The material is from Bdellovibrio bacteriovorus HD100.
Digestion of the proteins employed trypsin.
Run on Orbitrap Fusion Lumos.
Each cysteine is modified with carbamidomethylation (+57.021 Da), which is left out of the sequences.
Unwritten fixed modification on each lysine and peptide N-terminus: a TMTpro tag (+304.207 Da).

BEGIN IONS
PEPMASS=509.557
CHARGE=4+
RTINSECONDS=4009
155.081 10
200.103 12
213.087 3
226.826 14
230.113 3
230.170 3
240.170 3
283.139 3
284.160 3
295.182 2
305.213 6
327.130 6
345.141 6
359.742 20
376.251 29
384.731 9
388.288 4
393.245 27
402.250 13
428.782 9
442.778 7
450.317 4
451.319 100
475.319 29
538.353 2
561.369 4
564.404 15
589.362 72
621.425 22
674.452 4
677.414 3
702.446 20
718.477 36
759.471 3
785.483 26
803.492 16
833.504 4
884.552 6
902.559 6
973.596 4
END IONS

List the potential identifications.
AVNLTVAQTDPGIK
Probability: 99%

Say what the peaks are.
155.081 internal-PG
200.103 internal-AQ
213.087 internal-DP
230.113 internal-QT
305.213 cleaved tag
327.130 internal-QTD-H2O
345.141 internal-QTD
359.742 y4^2+
376.251 b1
451.319 y1
475.319 b2
561.369 a3
564.404 y2
589.362 b3
621.425 y3
674.452 a4
702.446 b4
718.477 y4
785.483 b5-H2O
803.492 b5
833.504 y5
884.552 b6-H2O
902.559 b6
973.596 b7

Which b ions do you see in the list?
b1, b2, b3, b4, b5, b6 and b7.

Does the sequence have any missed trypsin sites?
The peptide contains none.

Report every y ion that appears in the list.
y1, y2, y3, y4 and y5.

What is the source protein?
Elongation factor P (efp, Q6MKB4), residues 128 to 141.